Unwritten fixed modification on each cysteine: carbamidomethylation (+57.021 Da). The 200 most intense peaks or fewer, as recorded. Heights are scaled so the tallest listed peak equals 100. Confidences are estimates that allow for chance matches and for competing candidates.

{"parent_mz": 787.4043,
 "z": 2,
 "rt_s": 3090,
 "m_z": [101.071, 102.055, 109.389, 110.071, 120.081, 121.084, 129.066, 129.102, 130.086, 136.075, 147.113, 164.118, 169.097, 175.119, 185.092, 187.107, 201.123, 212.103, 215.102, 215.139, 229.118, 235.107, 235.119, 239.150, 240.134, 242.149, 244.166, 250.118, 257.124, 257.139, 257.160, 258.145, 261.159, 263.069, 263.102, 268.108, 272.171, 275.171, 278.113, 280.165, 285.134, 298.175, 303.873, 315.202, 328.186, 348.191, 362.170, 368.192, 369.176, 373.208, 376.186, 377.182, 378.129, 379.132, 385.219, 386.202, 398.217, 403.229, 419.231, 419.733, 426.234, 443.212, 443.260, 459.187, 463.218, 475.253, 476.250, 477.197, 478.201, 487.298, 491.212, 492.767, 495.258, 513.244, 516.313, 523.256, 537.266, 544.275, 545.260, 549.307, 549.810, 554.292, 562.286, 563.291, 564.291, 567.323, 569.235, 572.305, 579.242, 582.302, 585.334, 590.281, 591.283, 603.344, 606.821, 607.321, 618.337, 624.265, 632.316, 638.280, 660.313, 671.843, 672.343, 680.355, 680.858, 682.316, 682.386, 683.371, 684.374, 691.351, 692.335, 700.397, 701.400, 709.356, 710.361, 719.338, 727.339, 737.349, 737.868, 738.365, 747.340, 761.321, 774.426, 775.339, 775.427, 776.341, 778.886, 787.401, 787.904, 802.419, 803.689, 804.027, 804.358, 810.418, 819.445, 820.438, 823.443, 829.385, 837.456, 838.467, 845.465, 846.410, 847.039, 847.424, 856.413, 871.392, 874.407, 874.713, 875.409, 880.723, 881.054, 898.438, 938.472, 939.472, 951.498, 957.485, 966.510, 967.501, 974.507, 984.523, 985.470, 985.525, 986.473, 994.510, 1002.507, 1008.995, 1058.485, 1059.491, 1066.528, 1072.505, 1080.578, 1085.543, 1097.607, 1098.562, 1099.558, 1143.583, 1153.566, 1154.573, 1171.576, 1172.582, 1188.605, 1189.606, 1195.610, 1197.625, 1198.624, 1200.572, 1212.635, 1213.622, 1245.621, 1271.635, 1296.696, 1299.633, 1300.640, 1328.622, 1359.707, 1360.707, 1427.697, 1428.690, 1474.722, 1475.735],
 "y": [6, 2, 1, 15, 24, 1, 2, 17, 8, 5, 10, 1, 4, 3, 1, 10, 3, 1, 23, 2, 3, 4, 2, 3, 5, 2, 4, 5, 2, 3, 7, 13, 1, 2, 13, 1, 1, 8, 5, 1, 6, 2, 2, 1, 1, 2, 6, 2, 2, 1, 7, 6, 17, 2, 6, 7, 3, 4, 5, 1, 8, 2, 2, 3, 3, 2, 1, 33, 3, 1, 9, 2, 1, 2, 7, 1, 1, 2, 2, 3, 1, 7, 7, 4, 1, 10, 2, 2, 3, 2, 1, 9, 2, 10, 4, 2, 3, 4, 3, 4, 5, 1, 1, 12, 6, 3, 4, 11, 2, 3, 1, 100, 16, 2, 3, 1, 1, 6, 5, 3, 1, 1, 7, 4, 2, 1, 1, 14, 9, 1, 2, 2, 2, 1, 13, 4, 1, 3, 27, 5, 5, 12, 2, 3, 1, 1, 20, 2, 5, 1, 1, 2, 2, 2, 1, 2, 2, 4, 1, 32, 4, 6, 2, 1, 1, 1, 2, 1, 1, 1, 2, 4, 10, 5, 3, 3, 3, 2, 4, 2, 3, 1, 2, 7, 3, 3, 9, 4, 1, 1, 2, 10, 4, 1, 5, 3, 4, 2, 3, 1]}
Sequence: VDFDIFHPSLQQK
ID confidence: confident
Other contenders: none
Mods: none | Molecular formula: C73H108N18O21 | Cleavages seen: 12 of 12 | Observed mass: 1572.794 Da
Peak assignments: 101.071: Imm-Q, 110.071: Imm-H, 120.081: Imm-F, 121.084: Imm-F 13C, 129.102: y1-H2O, 130.086: y1-NH3, 147.113: y1, 185.092: PS internal, 187.107: a2, 201.123: SL internal, 215.102: b2, 229.118: DI internal, 235.107: DF-CO internal, 235.119: HP internal, 242.149: LQ internal, 257.124: QQ internal, 257.139: FH-CO internal, 257.160: y2-H2O, 258.145: y2-NH3, 261.159: IF internal, 263.102: DF internal, 275.171: y2, 280.165: PSL-H2O internal, 285.134: FH internal, 298.175: PSL internal, 362.170: b3, 376.186: FDI internal, 378.129: DFD internal, 379.132: DFD internal 13C, 385.219: y3-H2O, 386.202: y3-NH3, 398.217: IFH internal, 403.229: y3, 419.231: y7++, 419.733: y7++ 13C, 426.234: PSLQ internal, 459.187: b4-H2O, 477.197: b4, 478.201: b4 13C, 491.212: DFDI internal, 492.767: y8++, 513.244: DIFH internal, 516.313: y4, 523.256: FDIF internal, 549.307: y9++, 549.810: y9++ 13C, 554.292: PSLQQ internal, 562.286: a5, 563.291: a5 13C, 564.291: a5 13C2, 585.334: y5-H2O, 590.281: b5, 591.283: b5 13C, 603.344: y5, 606.821: y10++, 607.321: y10++ 13C, 671.843: y11-NH3++, 672.343: y11-NH3++ 13C, 680.355: y11++, 680.858: y11++ 13C, 682.386: y6-H2O, 683.371: y6-NH3, 684.374: y6-NH3 13C, 700.397: y6, 701.400: y6 13C, 709.356: a6, 719.338: b6-H2O, 737.349: b6, 737.868: y12++, 738.365: y12++ 13C, 778.886: prec-NH3++, 787.401: prec++, 787.904: prec++ 13C, 819.445: y7-H2O, 837.456: y7, 846.410: a7, 874.407: b7, 875.409: b7 13C, 966.510: y8-H2O, 967.501: y8-NH3, 984.523: y8, 985.525: y8 13C, 1058.485: b9, 1059.491: b9 13C, 1080.578: y9-NH3, 1097.607: y9, 1143.583: a10, 1153.566: b10-H2O, 1154.573: b10-H2O 13C, 1171.576: b10, 1172.582: b10 13C, 1195.610: y10-NH3, 1212.635: y10, 1271.635: a11, 1299.633: b11, 1300.640: b11 13C, 1359.707: y11, 1360.707: y11 13C, 1427.697: b12, 1428.690: b12 13C, 1474.722: y12, 1475.735: y12 13C

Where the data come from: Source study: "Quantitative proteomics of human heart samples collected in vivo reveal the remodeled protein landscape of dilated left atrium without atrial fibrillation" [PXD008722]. The sample was sourced from Homo sapiens. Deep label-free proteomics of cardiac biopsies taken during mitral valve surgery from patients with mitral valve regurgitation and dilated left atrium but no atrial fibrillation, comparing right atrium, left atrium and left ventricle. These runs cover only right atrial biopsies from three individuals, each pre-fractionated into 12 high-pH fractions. Proteins were proteolysed with trypsin. The mass spectrometer used was Q Exactive, with HCD as the fragmentation method.